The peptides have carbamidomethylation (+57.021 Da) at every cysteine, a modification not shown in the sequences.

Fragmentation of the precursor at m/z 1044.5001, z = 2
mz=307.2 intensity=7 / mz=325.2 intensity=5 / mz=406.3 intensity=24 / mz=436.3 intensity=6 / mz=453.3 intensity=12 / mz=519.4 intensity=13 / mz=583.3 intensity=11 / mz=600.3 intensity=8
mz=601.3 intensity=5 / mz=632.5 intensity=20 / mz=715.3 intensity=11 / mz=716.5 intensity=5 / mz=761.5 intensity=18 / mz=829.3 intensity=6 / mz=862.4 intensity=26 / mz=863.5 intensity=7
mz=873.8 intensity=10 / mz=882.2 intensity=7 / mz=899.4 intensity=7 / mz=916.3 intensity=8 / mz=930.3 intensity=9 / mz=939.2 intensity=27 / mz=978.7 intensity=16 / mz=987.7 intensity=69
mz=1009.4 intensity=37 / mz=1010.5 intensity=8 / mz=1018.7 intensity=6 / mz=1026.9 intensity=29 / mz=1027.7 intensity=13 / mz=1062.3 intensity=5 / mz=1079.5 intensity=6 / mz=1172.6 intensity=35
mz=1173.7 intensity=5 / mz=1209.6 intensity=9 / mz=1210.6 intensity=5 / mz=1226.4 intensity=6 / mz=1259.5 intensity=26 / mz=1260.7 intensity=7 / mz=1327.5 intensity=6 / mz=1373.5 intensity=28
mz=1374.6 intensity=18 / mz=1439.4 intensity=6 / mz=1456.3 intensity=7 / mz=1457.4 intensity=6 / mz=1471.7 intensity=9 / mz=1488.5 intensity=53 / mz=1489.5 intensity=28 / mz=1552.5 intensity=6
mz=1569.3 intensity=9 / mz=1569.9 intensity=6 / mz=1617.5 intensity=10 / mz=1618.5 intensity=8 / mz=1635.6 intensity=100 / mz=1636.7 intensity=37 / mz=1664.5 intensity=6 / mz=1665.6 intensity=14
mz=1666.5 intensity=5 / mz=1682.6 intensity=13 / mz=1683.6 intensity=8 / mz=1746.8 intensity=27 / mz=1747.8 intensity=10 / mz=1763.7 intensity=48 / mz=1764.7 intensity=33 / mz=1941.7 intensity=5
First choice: NPLQFDNSYFTELLSGDK
Conf.: 99%
Modified residues: none
Elemental formula: C94H138N22O32
Calculated mass: 2086.9848 Da
Precursor mass error: +0.4 ppm
Bonds covered: 15 of 17
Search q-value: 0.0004
Protein: L-ascorbate peroxidase 1, cytosolic (APX1, Q10N21)
Location: 182-199
Neutral mass: 2086.986 Da
Order taken from the database: S15-D17
Annotated peaks: y4 = 406.3 | y5 = 519.4 | y6 = 632.5 | y7 = 761.5 | y8 = 862.4 | y9 = 1009.4 | y10 = 1172.6 | y11 = 1259.5 | y12 = 1373.5 | y13 = 1488.5 | y14 = 1635.6 | y15 = 1763.7 | y16++ = 939.2 | y17++ = 987.7 | b3 = 325.2 | b4 = 453.3 | b5 = 600.3 | b6 = 715.3 | b7 = 829.3 | b8 = 916.3 | b9 = 1079.5 | b10 = 1226.4 | b11 = 1327.5 | b13 = 1569.9 | b14 = 1682.6 | b17 = 1941.7 | y13-NH3 = 1471.7 | y14-H2O = 1617.5 | y15-NH3 = 1746.8 | b3-H2O = 307.2 | b4-NH3 = 436.3 | b5-NH3 = 583.3 | b8-NH3 = 899.4 | b9-NH3 = 1062.3 | b10-NH3 = 1209.6 | b12-NH3 = 1439.4 | b13-NH3 = 1552.5 | b14-NH3 = 1665.6 | b6 isotope = 716.5 | y8 isotope = 863.5 | y9 isotope = 1010.5 | y10 isotope = 1173.7 | b10-NH3 isotope = 1210.6 | y11 isotope = 1260.7 | y12 isotope = 1374.6 | y13 isotope = 1489.5 | y14-H2O isotope = 1618.5 | y14 isotope = 1636.7 | b14-NH3 isotope = 1666.5 | b14 isotope = 1683.6 | y15-NH3 isotope = 1747.8 | y15 isotope = 1764.7

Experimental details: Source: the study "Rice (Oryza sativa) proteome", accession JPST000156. The sample derives from Oryza sativa. Sample conditions: material: undifferentiated cultured cells; extract: tryptic digest. Cleavage enzyme: trypsin. The data come from LTQ Orbitrap. Low-resolution MS/MS; allow 0.5 m/z on fragment masses.